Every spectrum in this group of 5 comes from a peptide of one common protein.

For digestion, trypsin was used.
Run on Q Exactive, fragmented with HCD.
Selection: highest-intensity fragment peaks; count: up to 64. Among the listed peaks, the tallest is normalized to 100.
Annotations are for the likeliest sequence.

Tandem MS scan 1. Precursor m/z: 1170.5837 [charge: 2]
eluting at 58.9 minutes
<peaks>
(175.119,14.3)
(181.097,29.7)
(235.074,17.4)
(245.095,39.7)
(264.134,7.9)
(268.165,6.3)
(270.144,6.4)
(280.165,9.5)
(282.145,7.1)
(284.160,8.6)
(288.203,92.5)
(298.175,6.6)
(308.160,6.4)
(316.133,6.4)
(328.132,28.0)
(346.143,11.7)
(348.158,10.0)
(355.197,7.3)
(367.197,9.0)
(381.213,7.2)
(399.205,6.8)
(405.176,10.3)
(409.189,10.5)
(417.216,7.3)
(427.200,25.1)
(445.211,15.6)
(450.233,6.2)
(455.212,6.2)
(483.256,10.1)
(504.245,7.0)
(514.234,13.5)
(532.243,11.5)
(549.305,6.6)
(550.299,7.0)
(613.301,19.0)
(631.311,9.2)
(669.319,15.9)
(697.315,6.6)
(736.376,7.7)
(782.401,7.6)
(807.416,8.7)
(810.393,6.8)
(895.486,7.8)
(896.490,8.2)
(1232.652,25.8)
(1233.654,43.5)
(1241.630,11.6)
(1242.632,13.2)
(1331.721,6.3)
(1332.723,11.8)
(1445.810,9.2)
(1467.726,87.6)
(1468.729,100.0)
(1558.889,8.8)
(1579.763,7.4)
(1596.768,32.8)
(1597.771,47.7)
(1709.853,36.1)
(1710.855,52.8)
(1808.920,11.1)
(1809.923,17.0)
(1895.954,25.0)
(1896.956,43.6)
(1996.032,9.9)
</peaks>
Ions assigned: 175.119 -> y1 +R, 288.203 -> y2 +I, 550.299 -> y4 +FD, 736.376 -> y5 +W, 807.416 -> y6 +A, 1241.630 -> y10, 1467.726 -> y12 +PE, 1596.768 -> y13 +E, 1709.853 -> y14 +I, 1808.920 -> y15 +V, 1895.954 -> y16 +S, 245.095 -> b2 +M(+15.99)P, 346.143 -> b3 +T, 445.211 -> b4 +V, 532.243 -> b5 +S, 631.311 -> b6 +V, 181.097 -> b2-CH4SO, 282.145 -> b3-CH4SO, 328.132 -> b3-H2O, 381.213 -> b4-CH4SO, 427.200 -> b4-H2O, 514.234 -> b5-H2O, 613.301 -> b6-H2O, 417.216 -> a4, 504.245 -> a5, 280.165 -> int PTV-H2O, 298.175 -> int PTV, 1242.632 -> y10+i, 1468.729 -> y12+i, 1597.771 -> y13+i, 1710.855 -> y14+i, 1809.923 -> y15+i, 1896.956 -> y16+i
Possible identities:
  M(+15.99)PTVSVIEPEGTYLAWFDIR, probability 0.99
Likely interfering peptide: SPVAGAADILLVPDIEAGNILYK (2+), giving 284.160 -> b3, 355.197 -> b4, 483.256 -> b6, 669.319 -> b8, 782.401 -> b9, 895.486 -> b10, 1232.652 -> y11, 1331.721 -> y12

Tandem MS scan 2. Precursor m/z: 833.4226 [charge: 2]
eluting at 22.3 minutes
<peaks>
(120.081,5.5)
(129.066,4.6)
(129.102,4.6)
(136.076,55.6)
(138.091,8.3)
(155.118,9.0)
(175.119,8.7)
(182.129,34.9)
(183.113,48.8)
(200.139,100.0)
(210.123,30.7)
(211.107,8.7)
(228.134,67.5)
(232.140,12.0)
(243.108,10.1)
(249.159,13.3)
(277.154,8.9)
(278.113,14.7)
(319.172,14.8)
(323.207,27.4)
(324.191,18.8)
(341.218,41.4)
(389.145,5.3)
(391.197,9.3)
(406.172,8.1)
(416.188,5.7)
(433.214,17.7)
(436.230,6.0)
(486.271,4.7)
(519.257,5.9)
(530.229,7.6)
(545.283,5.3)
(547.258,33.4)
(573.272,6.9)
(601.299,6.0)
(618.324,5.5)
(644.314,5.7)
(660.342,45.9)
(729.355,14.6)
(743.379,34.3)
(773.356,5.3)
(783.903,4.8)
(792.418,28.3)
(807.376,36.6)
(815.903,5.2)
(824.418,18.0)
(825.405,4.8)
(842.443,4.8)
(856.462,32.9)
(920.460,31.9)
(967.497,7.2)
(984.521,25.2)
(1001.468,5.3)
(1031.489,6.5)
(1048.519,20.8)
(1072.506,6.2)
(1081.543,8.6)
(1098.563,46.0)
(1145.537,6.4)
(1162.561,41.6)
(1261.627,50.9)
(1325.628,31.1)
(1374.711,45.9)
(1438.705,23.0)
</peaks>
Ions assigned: 175.119 -> y1 +R, 232.140 -> y2 +G, 319.172 -> y3 +S, 433.214 -> y4 +N, 547.258 -> y5 +N, 660.342 -> y6 +L, 807.376 -> y7 +M(+15.99), 920.460 -> y8 +L, 1048.519 -> y9 +Q, 1162.561 -> y10 +N, 1325.628 -> y11 +Y, 1438.705 -> y12 +L, 228.134 -> b2 +QV, 341.218 -> b3 +L, 618.324 -> b5 +YN, 416.188 -> y4-NH3, 530.229 -> y5-NH3, 743.379 -> y7-CH4SO, 856.462 -> y8-CH4SO, 984.521 -> y9-CH4SO, 1031.489 -> y9-NH3, 1098.563 -> y10-CH4SO, 1145.537 -> y10-NH3, 573.272 -> y10-NH3^2, 1261.627 -> y11-CH4SO, 1374.711 -> y12-CH4SO, 210.123 -> b2-H2O, 211.107 -> b2-NH3, 323.207 -> b3-H2O, 324.191 -> b3-NH3, 486.271 -> b4-H2O, 601.299 -> b5-NH3, 729.355 -> b6-NH3, 842.443 -> b7-NH3, 200.139 -> a2, 824.418 -> p-H2O^2, 243.108 -> int NQ, 249.159 -> int LY-CO, 277.154 -> int LY, 278.113 -> int YN, 391.197 -> int LYN, 406.172 -> int YNQ, 519.257 -> int LYNQ, 136.076 -> immonium Y
Possible identities:
  QVLYNQLM(+15.99)LNNSGR, probability 0.99

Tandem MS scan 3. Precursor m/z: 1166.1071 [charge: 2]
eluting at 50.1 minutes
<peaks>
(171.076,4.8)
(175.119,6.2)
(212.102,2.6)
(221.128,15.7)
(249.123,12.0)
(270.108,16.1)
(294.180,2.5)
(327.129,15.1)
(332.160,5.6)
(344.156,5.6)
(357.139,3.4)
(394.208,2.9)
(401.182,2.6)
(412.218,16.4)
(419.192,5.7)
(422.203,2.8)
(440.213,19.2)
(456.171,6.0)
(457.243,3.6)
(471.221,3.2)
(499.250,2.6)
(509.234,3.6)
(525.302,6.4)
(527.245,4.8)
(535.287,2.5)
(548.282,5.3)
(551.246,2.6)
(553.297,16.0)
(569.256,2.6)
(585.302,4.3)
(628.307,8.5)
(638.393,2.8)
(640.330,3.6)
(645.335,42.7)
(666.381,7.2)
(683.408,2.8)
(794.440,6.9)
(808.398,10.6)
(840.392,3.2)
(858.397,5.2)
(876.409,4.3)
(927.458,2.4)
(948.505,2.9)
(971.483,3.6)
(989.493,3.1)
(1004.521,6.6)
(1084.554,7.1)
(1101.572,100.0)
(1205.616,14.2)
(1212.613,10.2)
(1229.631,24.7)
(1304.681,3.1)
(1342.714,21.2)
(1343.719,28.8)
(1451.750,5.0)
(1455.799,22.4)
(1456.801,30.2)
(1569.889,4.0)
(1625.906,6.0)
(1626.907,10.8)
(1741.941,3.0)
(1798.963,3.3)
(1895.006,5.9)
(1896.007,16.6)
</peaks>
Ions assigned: 175.119 -> y1 +R, 548.282 -> y4 +PFE, 645.335 -> y5 +P, 808.398 -> y6 +Y, 1004.521 -> y8 +PV, 1101.572 -> y9 +P, 1229.631 -> y10 +Q, 1342.714 -> y11 +I, 1455.799 -> y12 +I, 1625.906 -> y14 +GI, 1895.006 -> y17 +PGD, 249.123 -> b2 +TF, 876.409 -> b9, 989.493 -> b10 +I, 628.307 -> y5-NH3, 332.160 -> b3-H2O, 419.192 -> b4-H2O, 858.397 -> b9-H2O, 971.483 -> b10-H2O, 221.128 -> a2, 270.108 -> int PGD, 294.180 -> int PPV, 327.129 -> int PGDG, 357.139 -> int SPGD, 440.213 -> int PGDGI, 457.243 -> int PPVY, 471.221 -> int PPFE, 553.297 -> int PGDGII, 1343.719 -> y11+i, 1456.801 -> y12+i, 1626.907 -> y14+i
Possible identities:
  TFTSPGDGIIIQPPVYPPFER, probability 0.99

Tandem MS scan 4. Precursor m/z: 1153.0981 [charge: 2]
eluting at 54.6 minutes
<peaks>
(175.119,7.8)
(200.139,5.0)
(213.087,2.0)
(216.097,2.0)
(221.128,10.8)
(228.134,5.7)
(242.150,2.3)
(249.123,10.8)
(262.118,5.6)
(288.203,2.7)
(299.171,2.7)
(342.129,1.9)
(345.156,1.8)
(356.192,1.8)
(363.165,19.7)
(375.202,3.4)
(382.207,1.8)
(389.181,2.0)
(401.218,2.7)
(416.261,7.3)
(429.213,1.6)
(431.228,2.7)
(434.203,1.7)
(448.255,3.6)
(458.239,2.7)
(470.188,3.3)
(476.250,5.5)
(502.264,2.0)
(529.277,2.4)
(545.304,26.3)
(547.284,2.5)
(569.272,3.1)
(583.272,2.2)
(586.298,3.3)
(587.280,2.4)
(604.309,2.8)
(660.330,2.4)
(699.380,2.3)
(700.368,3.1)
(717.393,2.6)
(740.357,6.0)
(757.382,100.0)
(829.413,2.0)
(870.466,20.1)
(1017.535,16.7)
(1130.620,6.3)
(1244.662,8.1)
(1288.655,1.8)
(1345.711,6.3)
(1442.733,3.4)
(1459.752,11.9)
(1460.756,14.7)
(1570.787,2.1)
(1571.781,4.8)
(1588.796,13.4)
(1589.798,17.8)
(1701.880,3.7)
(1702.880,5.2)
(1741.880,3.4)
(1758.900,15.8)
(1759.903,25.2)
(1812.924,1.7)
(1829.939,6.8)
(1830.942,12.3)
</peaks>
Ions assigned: 175.119 -> y1 +R, 288.203 -> y2 +L, 416.261 -> y3 +Q, 545.304 -> y4 +E, 660.330 -> y5 +D, 757.382 -> y6 +P, 870.466 -> y7 +I, 1017.535 -> y8 +F, 1130.620 -> y9 +L, 1244.662 -> y10 +N, 1345.711 -> y11 +T, 1459.752 -> y12 +N, 1588.796 -> y13 +E, 1701.880 -> y14 +L, 1758.900 -> y15 +G, 1829.939 -> y16 +A, 249.123 -> b2 +TF, 363.165 -> b3 +N, 476.250 -> b4 +L, 547.284 -> b5 +A, 604.309 -> b6 +G, 717.393 -> b7 +L, 1288.655 -> b12, 740.357 -> y6-NH3, 1442.733 -> y12-NH3, 1570.787 -> y13-H2O, 1571.781 -> y13-NH3, 1741.880 -> y15-NH3, 1812.924 -> y16-NH3, 345.156 -> b3-H2O, 458.239 -> b4-H2O, 529.277 -> b5-H2O, 586.298 -> b6-H2O, 587.280 -> b6-NH3, 699.380 -> b7-H2O, 700.368 -> b7-NH3, 829.413 -> b8-NH3, 221.128 -> a2, 448.255 -> a4, 200.139 -> int NL-CO, 213.087 -> int PD, 216.097 -> int NT, 228.134 -> int NL, 242.150 -> int QL, 262.118 -> int FN, 299.171 -> int NLA, 342.129 -> int PDE, 356.192 -> int NLAG, 375.202 -> int FNL, 470.188 -> int PDEQ, 583.272 -> int PDEQL, 1460.756 -> y12+i, 1589.798 -> y13+i, 1702.880 -> y14+i, 1759.903 -> y15+i, 1830.942 -> y16+i
Possible identities:
  TFNLAGLENTNLFIPDEQLR, probability 0.99

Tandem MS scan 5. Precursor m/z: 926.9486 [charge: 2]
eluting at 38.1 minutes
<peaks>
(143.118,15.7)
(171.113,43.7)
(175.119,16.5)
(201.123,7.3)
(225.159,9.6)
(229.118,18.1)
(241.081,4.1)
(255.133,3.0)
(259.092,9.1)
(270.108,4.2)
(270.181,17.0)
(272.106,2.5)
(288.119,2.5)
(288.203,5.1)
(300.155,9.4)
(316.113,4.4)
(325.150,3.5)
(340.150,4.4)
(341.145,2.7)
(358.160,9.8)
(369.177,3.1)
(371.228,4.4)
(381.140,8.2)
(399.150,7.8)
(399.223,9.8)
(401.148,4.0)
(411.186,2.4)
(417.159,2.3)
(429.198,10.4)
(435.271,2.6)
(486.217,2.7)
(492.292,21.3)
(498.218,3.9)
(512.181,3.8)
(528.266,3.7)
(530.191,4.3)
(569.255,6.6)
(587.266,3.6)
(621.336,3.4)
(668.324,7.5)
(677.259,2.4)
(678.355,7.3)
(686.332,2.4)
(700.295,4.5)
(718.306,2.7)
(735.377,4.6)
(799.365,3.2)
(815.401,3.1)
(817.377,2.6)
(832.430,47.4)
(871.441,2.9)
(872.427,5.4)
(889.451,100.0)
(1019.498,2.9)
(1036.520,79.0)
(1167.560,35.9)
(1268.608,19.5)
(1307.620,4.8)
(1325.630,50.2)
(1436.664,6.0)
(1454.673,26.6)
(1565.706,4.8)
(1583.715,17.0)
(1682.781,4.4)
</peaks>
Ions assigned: 175.119 -> y1 +R, 288.203 -> y2 +L, 435.271 -> y3 +F, 492.292 -> y4 +G, 621.336 -> y5 +E, 678.355 -> y6 +G, 735.377 -> y7 +G, 832.430 -> y8 +P, 889.451 -> y9 +G, 1036.520 -> y10 +F, 1167.560 -> y11 +M, 1268.608 -> y12 +T, 1325.630 -> y13 +G, 1454.673 -> y14 +E, 1583.715 -> y15 +E, 1682.781 -> y16 +V, 171.113 -> b2 +VA, 270.181 -> b3 +V, 399.223 -> b4 +E, 528.266 -> b5 +E, 686.332 -> b7 +GT, 817.377 -> b8 +M, 815.401 -> y8-NH3, 871.441 -> y9-H2O, 872.427 -> y9-NH3, 1019.498 -> y10-NH3, 1307.620 -> y13-H2O, 1436.664 -> y14-H2O, 668.324 -> b7-H2O, 799.365 -> b8-H2O, 143.118 -> a2, 371.228 -> a4, 201.123 -> int VE-CO, 229.118 -> int VE, 241.081 -> int EE-H2O, 259.092 -> int EE, 270.108 -> int EGT-H2O, 288.119 -> int EGT, 300.155 -> int AVE, 316.113 -> int EEG, 340.150 -> int VEE-H2O, 341.145 -> int PGGE, 358.160 -> int VEE, 417.159 -> int EEGT, 429.198 -> int AVEE
Possible identities:
  VAVEEGTMFGPGGEGFLR, probability 0.99

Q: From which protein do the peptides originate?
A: cysteine-S-conjugate beta-lyase (COPRO5265_1490, B5Y668, Coprothermobacter proteolyticus).

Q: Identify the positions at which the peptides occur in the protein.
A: TFTSPGDGIIIQPPVYPPFER (107-127), QVLYNQLMLNNSGR (135-148), TFNLAGLENTNLFIPDEQLR (239-258), MPTVSVIEPEGTYLAWFDIR (314-333), VAVEEGTMFGPGGEGFLR (352-369).

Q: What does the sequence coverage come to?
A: They cover 93 of 391 residues (24%).